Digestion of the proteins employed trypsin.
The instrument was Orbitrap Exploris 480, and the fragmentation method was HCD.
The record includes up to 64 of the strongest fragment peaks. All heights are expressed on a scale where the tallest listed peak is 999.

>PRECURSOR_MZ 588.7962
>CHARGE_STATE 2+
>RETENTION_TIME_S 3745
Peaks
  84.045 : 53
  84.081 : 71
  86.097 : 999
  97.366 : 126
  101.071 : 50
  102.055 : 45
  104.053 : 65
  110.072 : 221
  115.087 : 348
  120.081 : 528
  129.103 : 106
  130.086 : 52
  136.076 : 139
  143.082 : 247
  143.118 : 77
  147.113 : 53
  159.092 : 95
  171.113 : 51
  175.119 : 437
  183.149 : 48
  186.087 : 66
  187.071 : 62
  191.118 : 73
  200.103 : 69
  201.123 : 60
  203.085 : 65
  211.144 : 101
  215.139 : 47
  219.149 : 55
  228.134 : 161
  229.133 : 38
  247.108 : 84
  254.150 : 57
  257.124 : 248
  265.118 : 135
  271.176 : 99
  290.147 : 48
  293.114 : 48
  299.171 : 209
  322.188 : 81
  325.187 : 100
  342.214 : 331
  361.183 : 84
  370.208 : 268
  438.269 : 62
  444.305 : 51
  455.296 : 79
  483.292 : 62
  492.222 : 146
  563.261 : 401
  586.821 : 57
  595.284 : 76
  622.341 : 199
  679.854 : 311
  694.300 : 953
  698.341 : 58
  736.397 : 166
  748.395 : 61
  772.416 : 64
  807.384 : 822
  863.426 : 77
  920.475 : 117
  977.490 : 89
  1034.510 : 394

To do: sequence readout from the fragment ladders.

At charge 2+, a precursor m/z of 588.7962 gives a neutral mass of 1175.578 Da.

y-ion ladder, read starting at the C-terminus, from H2O plus a proton (19.018):
y1 175.119: +156.101 = R
y2 290.147: +115.028 = D
y3 361.183: +71.036 = A
y4 492.222: +131.039 = M
y5 563.261: +71.039 = A
y6 694.300: +131.039 = M
y7 807.384: +113.084 = L/I
y8 920.475: +113.091 = L/I
y9 977.490: +57.015 = G
y10 1034.510: +57.020 = G
Step from the final y ion to the whole peptide (MH+): 142.08 = a gap consistent with A + A

b fragments, read from the N-terminus, starting with one proton (1.007):
b2 143.082: +142.075 = a gap consistent with A + A
b3 200.103: +57.021 = G
b4 257.124: +57.021 = G
b5 370.208: +113.084 = L/I
b6 483.292: +113.084 = L/I

Putting the steps together: [gap 142.075]GGLLMAMADR. This is not a full sequence. Any L could be I.

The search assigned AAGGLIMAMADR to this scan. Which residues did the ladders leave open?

Gap 142.075 -> AA (142.074)
Calculated mass 1175.579 Da; observed 1175.578 Da.

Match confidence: confident
Marked peaks: immonium L/I (86.097), immonium M (104.053), a(2) (115.087), b(2) (143.082), internal GL-CO (143.118), internal GL (171.113), y(1) (175.119), internal AGG (186.087), internal AD (187.071), b(3) (200.103), internal MA (203.085), internal GGL (228.134), b(4) (257.124), y(2) (290.147), internal AGGL (299.171), a(5) (342.214), y(3) (361.183), b(5) (370.208), a(6) (455.296), b(6) (483.292), y(4) (492.222), y(5) (563.261), y(6) (694.300), y(7) (807.384), y(8) (920.475), y(9) (977.490), y(10) (1034.510)